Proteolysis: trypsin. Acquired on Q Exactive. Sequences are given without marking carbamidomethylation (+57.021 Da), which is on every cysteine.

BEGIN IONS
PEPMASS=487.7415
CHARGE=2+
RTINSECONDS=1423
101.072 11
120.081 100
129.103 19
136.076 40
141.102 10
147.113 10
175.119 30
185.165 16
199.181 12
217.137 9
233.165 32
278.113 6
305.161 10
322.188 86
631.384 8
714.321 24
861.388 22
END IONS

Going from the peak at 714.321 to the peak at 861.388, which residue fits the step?
The spacing of 147.067 matches phenylalanine (F), whose residue mass is 147.068.

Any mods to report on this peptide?
No modification to report.

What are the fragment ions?
175.119 (y1) | 322.188 (y2) | 714.321 (y5) | 861.388 (y6) | 305.161 (y2-17) | 233.165 (a2) | 278.113 (internal YN) | 120.081 (immonium F) | 136.076 (immonium Y)

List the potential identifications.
{"IFYNDFR": "95%"}

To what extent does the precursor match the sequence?
The calculated value is m/z 487.7402, and the resulting error is +2.7 ppm.

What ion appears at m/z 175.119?
What appears at m/z 175.119 is y1, namely the last residue (R), charge 1+.